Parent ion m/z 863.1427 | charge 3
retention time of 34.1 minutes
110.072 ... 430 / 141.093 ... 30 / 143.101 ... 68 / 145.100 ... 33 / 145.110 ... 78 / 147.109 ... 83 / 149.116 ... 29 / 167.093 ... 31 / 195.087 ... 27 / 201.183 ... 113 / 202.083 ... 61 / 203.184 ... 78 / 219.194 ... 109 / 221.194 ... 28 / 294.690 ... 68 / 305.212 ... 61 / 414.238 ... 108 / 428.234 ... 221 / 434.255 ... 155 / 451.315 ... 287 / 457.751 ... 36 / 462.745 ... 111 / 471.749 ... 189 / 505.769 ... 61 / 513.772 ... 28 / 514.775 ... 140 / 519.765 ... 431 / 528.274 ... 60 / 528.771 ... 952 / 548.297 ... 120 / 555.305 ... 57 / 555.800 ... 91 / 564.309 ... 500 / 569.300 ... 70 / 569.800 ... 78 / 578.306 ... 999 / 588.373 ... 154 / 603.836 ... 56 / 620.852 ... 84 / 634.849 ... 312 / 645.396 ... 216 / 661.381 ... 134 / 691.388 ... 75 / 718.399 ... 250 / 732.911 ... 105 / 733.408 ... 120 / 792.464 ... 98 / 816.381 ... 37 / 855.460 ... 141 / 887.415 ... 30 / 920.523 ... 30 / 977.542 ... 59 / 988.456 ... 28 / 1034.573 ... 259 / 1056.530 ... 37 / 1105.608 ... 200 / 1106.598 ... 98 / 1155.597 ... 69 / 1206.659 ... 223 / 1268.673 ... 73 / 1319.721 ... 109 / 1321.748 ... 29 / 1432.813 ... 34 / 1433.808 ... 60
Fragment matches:
* 451.315 = y1 +K[+304.2054]
* 588.373 = y2 +H
* 294.690 = y2++
* 645.396 = y3 +G
* 792.464 = y4 +F
* 920.523 = y6 +GA
* 977.542 = y7 +G
* 1034.573 = y8 +G
* 1105.608 = y9 +A
* 1206.659 = y10 +T
* 603.836 = y10++
* 1319.721 = y11 +L
* 1432.813 = y12 +I
* 434.255 = b1 +[+304.2054]-E
* 548.297 = b2 +N
* 661.381 = b3 +L
* 718.399 = b4 +G
* 855.460 = b5 +H
* 428.234 = b5++
* 471.749 = b6++ +S
* 1056.530 = b7 +N
* 528.771 = b7++
* 1155.597 = b8 +V
* 578.306 = b8++
* 1268.673 = b9 +I
* 634.849 = b9++
* 691.388 = b10++ +L
* 462.745 = b6-H2O++
* 519.765 = b7-H2O++
* 569.300 = b8-H2O++
* 569.800 = b8-NH3++
* 732.911 = b11-H2O++
* 733.408 = b11-NH3++
* 167.093 = internal-GH-CO
* 195.087 = internal-GH
* 202.083 = internal-SN
* 110.072 = Imm-H
* 305.212 = cleaved tag
Rank 1: [+304.2054]-ENLGHSNVILTAGGGAFGHK[+304.2054]
Assignment confidence: almost certain
Mods: an iTRAQ 8-plex tag on the N-terminus and an iTRAQ 8-plex tag on K20
Error: -2.5 ppm
Share of listed intensity explained: 77%
Cleavages seen: 18 of 19
Neutral mass: 2586.406 Da
Specificity: one end was not made by the enzyme
Stretches of unproven order: G15-A16

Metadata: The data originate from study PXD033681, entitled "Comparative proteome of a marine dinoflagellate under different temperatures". Derived from Prorocentrum donghaiense. Sample details: material: cells; medium: K medium in filtered seawater (30 psu); itraq mix: 19, 22, 25 and 28 °C, two biological replicates each. Cleaved with trypsin. The spectra come from Q Exactive, and fragmentation was by HCD.